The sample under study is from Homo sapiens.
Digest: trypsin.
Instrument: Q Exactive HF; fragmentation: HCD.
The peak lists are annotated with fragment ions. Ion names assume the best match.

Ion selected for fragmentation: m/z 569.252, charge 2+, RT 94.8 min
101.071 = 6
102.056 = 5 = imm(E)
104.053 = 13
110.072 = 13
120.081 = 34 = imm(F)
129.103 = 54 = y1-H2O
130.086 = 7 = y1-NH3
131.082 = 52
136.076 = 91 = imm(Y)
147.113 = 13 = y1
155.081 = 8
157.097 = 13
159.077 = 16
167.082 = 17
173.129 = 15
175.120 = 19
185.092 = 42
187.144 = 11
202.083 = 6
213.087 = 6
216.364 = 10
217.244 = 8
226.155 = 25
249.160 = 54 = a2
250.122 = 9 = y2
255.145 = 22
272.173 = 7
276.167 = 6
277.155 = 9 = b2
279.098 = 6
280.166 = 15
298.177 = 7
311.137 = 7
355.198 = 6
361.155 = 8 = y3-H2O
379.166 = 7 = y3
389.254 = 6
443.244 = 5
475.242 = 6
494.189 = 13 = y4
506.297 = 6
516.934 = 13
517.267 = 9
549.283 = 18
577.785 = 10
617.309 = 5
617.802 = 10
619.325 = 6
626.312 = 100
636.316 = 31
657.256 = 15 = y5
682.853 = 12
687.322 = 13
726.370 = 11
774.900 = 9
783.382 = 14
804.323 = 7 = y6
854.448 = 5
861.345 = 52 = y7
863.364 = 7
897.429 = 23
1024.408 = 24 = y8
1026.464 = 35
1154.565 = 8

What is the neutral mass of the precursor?
In daltons, 1136.489, from (m/z − 1.00728) × 2.

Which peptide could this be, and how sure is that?
* IYGFYDECK (confidence 99%)

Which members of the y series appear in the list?
y1, y2, y3, y4, y5, y6, y7 and y8.

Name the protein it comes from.
Serine/threonine-protein phosphatase PP1-alpha catalytic subunit (PPP1CA, P62136), residues 133 to 141 (other genes whose proteins hold it: 2).

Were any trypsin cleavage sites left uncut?
No site was missed.